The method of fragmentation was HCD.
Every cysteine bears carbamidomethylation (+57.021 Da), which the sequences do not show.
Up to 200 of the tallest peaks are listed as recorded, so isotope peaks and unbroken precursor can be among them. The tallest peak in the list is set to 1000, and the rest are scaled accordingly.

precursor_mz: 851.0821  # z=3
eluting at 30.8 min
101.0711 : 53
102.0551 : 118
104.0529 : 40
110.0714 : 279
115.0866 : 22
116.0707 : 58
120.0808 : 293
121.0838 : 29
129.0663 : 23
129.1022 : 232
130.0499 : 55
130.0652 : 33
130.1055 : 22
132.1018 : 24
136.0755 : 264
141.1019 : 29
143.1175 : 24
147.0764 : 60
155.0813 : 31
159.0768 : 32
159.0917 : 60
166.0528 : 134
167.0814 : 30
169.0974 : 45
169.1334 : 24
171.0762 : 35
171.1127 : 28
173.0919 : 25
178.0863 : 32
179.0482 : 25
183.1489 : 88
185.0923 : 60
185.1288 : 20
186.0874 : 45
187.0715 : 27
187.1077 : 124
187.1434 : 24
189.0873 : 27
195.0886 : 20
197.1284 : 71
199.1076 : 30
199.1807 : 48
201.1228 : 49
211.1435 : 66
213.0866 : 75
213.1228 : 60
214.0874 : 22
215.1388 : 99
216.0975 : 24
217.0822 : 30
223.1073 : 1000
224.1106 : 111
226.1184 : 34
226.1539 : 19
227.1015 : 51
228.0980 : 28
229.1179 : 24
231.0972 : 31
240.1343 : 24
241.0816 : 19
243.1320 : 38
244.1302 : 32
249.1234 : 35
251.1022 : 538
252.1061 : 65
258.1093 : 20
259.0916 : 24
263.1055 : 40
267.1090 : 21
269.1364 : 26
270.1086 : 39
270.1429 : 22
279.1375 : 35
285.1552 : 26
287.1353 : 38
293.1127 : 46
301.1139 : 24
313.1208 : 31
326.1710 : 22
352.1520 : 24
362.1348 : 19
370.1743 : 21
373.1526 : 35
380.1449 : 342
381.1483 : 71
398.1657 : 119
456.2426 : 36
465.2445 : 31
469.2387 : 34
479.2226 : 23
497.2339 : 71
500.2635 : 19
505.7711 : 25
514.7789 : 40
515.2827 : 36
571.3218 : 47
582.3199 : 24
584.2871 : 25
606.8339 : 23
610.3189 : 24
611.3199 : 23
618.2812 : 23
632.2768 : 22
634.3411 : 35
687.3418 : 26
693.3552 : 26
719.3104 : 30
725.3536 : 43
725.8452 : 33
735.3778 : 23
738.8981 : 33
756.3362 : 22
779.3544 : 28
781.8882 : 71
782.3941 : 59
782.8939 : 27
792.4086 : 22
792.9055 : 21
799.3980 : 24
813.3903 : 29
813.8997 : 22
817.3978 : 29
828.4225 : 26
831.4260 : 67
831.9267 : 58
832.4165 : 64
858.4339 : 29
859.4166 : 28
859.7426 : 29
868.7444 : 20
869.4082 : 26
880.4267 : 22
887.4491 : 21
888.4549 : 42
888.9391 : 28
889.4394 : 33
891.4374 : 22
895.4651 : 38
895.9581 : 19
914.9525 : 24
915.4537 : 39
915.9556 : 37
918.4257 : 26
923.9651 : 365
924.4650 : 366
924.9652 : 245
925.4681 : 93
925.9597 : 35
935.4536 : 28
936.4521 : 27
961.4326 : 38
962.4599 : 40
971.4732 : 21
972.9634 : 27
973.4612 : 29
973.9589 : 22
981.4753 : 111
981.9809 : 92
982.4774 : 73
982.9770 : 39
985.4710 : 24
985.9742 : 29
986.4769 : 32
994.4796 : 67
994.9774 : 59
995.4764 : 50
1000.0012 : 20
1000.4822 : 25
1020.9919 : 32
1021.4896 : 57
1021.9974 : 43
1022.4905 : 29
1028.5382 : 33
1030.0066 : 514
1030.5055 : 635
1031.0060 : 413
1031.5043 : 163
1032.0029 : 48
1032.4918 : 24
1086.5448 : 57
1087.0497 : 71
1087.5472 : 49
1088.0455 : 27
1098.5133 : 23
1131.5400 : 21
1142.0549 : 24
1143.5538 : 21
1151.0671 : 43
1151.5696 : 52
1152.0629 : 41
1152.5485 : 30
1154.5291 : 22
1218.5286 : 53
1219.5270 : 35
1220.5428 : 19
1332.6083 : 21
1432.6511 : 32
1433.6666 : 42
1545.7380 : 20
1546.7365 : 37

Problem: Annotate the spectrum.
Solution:
* 632.2768 = y_5
* 779.3544 = y_6
* 935.4536 = y_7
* 618.2812 = y_10^2+
* 725.3536 = y_12^2+
* 781.8882 = y_13^2+
* 831.4260 = y_14^2+
* 895.4651 = y_15^2+
* 923.9651 = y_16^2+
* 981.4753 = y_17^2+
* 1030.0066 = y_18^2+
* 1086.5448 = y_19^2+
* 1151.0671 = y_20^2+
* 251.1022 = b_2
* 380.1449 = b_3
* 918.4257 = y_7-17
* 1218.5286 = y_10-17
* 1432.6511 = y_12-17
* 1545.7380 = y_13-17
* 914.9525 = y_16-18^2+
* 915.4537 = y_16-17^2+
* 972.9634 = y_17-17^2+
* 1020.9919 = y_18-18^2+
* 1021.4896 = y_18-17^2+
* 1142.0549 = y_20-18^2+
* 362.1348 = b_3-18
* 223.1073 = a_2
* 352.1520 = a_3
* 143.1175 = internal-IG-28
* 171.1127 = internal-IG
* 183.1489 = internal-LP-28
* 185.0923 = internal-PD-28
* 186.0874 = internal-GQ
* 187.1434 = internal-IT-28
* 197.1284 = internal-IT-18
* 199.1076 = internal-PE-28
* 211.1435 = internal-LP
* 213.0866 = internal-PD
* 215.1388 = internal-IT
* 227.1015 = internal-PE
* 243.1320 = internal-EL
* 270.1086 = internal-PDG
* 285.1552 = internal-GQV
* 293.1127 = internal-YE
* 301.1139 = internal-DGQ
* 326.1710 = internal-LPD
* 398.1657 = internal-PDGQ
* 497.2339 = internal-PDGQV
* 610.3189 = internal-PDGQVI
* 101.0711 = Imm-Q
* 102.0551 = Imm-E
* 120.0808 = Imm-F
* 136.0755 = Imm-Y
* 121.0838 = Imm-F iso1
* 214.0874 = internal-PD iso1
* 224.1106 = a_2 iso1
* 252.1061 = b_2 iso1
* 381.1483 = b_3 iso1
* 782.3941 = y_13^2+ iso1
* 782.8939 = y_13^2+ iso2
* 831.9267 = y_14^2+ iso1
* 915.9556 = y_16-17^2+ iso1
* 924.4650 = y_16^2+ iso1
* 924.9652 = y_16^2+ iso2
* 925.4681 = y_16^2+ iso3
* 936.4521 = y_7 iso1
* 973.4612 = y_17-17^2+ iso1
* 973.9589 = y_17-17^2+ iso2
* 981.9809 = y_17^2+ iso1
* 982.4774 = y_17^2+ iso2
* 982.9770 = y_17^2+ iso3
* 1021.9974 = y_18-17^2+ iso1
* 1022.4905 = y_18-17^2+ iso2
* 1030.5055 = y_18^2+ iso1
* 1031.0060 = y_18^2+ iso2
* 1031.5043 = y_18^2+ iso3
* 1087.0497 = y_19^2+ iso1
* 1087.5472 = y_19^2+ iso2
* 1088.0455 = y_19^2+ iso3
* 1151.5696 = y_20^2+ iso1
* 1152.0629 = y_20^2+ iso2
* 1219.5270 = y_10-17 iso1
* 1433.6666 = y_12-17 iso1
* 1546.7365 = y_13-17 iso1

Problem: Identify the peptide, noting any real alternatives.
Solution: SYELPDGQVITIGNERFRCPEA
Match confidence: probable

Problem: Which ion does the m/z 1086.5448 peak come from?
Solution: Peak at m/z 1086.5448, assigned y_19^2+: the last 19 residues (LPDGQVITIGNERFRCPEA), charge 2+.

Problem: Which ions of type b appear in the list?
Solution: b2 and b3.

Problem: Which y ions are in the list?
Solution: y5, y6, y7, y10, y12, y13, y14, y15, y16, y17, y18, y19 and y20.